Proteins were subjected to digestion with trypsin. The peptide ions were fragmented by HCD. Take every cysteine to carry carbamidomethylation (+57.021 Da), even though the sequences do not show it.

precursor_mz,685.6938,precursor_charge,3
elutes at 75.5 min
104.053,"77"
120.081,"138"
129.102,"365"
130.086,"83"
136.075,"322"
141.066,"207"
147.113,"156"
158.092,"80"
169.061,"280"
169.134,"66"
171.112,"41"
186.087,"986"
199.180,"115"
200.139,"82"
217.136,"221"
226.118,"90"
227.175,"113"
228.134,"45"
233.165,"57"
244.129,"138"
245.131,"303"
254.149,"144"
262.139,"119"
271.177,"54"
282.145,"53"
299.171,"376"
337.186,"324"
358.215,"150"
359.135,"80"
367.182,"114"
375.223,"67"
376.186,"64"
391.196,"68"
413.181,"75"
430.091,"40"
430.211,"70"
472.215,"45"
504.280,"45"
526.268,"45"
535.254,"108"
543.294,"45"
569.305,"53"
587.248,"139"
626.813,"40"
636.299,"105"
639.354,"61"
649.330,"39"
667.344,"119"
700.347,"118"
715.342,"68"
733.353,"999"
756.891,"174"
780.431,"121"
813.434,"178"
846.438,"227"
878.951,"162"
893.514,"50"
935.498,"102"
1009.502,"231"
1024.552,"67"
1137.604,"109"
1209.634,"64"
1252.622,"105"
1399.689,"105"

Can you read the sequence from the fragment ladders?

The precursor, m/z 685.6938 with charge state 3+, has neutral mass 2054.060 Da.

y series | from C-terminus | start H2O + H+ (19.018):
y1 147.113: +128.095 = K
y2 262.139: +115.026 = D
y3 375.223: +113.084 = L/I
y4 535.254: +160.031 = C(+57.02)
y5 636.299: +101.045 = T
y6 733.353: +97.054 = P
y7 846.438: +113.085 = L/I
y8 1009.502: +163.064 = Y
y9 1137.604: +128.102 = K
y10 1252.622: +115.018 = D
y11 1399.689: +147.067 = F
End of the y ladder to MH+: 655.38 = an unread stretch

b ions: N-terminus first, starting mass one proton (1.007):
b2 186.087: +185.080 = a gap consistent with A + N, or G + Q
b3 299.171: +113.084 = L/I
b4 430.211: +131.040 = M
b5 543.294: +113.083 = L/I
b(n) 1209.634: +666.340 = an unread stretch

Between the cleavages of b 543.294 and y 1399.689, by the precursor mass: 113.09 = L/I

What the steps support is [gap 185.080]LMLLFDKYLPTCLDK; they leave the rest open. L = Leu or Ile.

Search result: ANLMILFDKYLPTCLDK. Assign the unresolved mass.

185.080 Da is AN, whose residues add up to 185.080.
The peptide's calculated mass is 2054.058 Da.

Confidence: very strong
Fragment matches: M immonium (104.053); F immonium (120.081); y1-H2O (129.102); y1-NH3 (130.086); Y immonium (136.075); y1 (147.113); a2 (158.092); b2-NH3 (169.061); b2 (186.087); int(IL-CO) (199.180); int(NL-CO) (200.139); int(LM-CO) (217.136); int(IL) (227.175); int(NL) (228.134); y2-H2O (244.129); int(LM) (245.131); y2 (262.139); a3 (271.177); b3-NH3 (282.145); b3 (299.171); int(LMI) (358.215); int(PTC) (359.135); y6^2+ (367.182); y3 (375.223); int(LFD) (376.186); int(FDK) (391.196); b4-NH3 (413.181); b4 (430.211); int(LFDK) (504.280); b5-NH3 (526.268); y4 (535.254); b5 (543.294); y9^2+ (569.305); int(PTCLD) (587.248); y10^2+ (626.813); y5 (636.299); b6-NH3 (639.354); y11^2+ (700.347); y6-H2O (715.342); y6 (733.353); y12^2+ (756.891); y13^2+ (813.434); y7 (846.438); y14^2+ (878.951); y15^2+ (935.498); y8 (1009.502); y9 (1137.604); b10 (1209.634); y10 (1252.622); y11 (1399.689)